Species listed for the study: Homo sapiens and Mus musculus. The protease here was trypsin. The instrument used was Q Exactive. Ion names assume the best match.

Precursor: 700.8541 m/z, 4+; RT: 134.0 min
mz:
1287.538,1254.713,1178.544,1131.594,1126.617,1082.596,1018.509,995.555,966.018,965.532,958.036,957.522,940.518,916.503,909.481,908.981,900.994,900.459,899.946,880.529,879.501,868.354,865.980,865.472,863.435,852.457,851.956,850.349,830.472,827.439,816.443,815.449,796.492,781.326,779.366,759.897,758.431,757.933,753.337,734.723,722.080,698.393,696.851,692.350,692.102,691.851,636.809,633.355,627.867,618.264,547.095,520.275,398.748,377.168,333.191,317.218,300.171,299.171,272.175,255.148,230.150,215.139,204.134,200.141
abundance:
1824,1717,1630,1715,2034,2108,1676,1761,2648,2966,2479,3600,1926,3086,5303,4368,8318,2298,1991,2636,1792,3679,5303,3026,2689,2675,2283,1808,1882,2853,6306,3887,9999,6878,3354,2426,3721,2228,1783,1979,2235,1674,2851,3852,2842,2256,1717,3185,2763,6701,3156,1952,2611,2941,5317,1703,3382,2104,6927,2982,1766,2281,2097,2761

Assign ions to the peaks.
520.275 y5
618.264 b6
627.867 y12^2
633.355 y6
753.337 a7
757.933 y14^2
758.431 y14^2 isotope
781.326 b7
815.449 y15^2
827.439 y8
850.349 b8-H2O
865.980 y16^2
868.354 b8
900.459 y25^3
916.503 y17^2
940.518 y9
958.036 y18-H2O^2
1126.617 y11
1254.713 y12

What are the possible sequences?
TRDMGGYSTTTDFIKSVIGHLQTKGS, 99%

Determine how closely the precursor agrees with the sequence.
Calc. m/z 700.8538, error +0.4 ppm.

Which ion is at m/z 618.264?
Peak at m/z 618.264, assigned b6: the first 6 residues (TRDMGG), charge 1+.

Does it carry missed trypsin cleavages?
Missed cleavage count: 3; located after R2, K15 and K24.

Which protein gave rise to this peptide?
Isocitrate dehydrogenase [NAD] subunit beta, mitochondrial (IDH3B, O43837, Homo sapiens), residues 360 to 385.